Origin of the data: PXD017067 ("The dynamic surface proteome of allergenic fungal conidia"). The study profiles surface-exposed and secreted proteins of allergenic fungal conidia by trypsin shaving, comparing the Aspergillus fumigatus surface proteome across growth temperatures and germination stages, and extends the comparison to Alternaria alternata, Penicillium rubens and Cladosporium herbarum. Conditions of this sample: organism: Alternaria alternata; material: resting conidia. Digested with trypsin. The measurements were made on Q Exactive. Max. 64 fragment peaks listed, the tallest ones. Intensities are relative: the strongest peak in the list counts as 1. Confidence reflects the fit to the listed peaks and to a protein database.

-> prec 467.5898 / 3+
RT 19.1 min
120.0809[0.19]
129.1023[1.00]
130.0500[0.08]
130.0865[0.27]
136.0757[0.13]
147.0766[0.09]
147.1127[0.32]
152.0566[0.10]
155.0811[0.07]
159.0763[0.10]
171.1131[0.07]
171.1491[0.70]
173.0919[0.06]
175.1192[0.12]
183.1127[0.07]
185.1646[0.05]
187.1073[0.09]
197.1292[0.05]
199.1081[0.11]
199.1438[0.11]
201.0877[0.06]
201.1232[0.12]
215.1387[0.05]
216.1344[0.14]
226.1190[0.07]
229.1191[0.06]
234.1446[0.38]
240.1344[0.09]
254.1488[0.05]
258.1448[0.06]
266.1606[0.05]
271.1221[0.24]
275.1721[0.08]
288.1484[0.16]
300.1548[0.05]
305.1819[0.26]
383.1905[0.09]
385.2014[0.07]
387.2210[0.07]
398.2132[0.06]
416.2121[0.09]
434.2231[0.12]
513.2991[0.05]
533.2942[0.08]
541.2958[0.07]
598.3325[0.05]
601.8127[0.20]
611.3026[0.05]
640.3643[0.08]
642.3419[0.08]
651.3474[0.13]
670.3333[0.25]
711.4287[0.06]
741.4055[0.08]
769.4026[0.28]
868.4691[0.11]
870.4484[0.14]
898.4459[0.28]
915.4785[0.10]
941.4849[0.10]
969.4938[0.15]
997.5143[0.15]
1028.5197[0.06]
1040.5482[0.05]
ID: VVMRPGVEVEASK
Probability: 0.95
Monoisotopic mass: 1399.7493 Da; Error: -1.3 ppm; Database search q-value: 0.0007
Fragment ions:
129.1023,y1-H2O
130.0865,y1-NH3
147.1127,y1
171.1491,a2
199.1438,b2
216.1344,y2-H2O
234.1446,y2
254.1488,int PGV
258.1448,y5-H2O 2+
300.1548,int VEA
305.1819,y3
383.1905,int PGVE
385.2014,int MRP
416.2121,y4-H2O
434.2231,y4
533.2942,y5
601.8127,y11 2+
611.3026,int PGVEVE
640.3643,b6
642.3419,y12-H2O 2+
651.3474,y12 2+
868.4691,b8
898.4459,y9-NH3
915.4785,y9